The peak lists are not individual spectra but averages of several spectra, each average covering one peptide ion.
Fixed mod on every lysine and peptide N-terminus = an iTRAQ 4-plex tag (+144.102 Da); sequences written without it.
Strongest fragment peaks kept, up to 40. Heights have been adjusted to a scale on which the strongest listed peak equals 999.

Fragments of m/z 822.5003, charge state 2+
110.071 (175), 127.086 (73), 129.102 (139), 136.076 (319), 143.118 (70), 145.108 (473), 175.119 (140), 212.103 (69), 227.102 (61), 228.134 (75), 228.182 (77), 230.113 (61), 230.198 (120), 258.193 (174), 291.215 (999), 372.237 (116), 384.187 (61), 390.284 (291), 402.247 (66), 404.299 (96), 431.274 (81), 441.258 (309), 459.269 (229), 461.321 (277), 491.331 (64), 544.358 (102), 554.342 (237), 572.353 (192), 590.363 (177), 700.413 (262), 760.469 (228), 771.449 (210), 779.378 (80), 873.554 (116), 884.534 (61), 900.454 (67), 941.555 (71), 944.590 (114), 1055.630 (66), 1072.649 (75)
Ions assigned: {"y_1": 291.215, "y_2": 390.284, "y_3": 461.321, "y_4": 590.363, "y_6": 760.469, "y_7": 873.554, "y_8": 944.590, "y_9": 1072.649, "b_1": 258.193, "b_2": 372.237, "b_3": 459.269, "b_4": 572.353, "b_5": 700.413, "b_6": 771.449, "b_7": 884.534, "b_8": 941.555, "y_9-17": 1055.630, "b_3-18": 441.258, "b_4-18": 554.342, "a_1": 230.198, "a_3": 431.274, "a_4": 544.358, "intact tag": 145.108}
Possible sequences:
1. INSLQALGIEAVK (secure)
Mods: only the fixed ones
Elemental formula: C68[13C]6H130N18[15N]2O21
Cleavages seen: 12 of 12

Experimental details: The sample material stems from Plasmodium falciparum. Fragmented using HCD.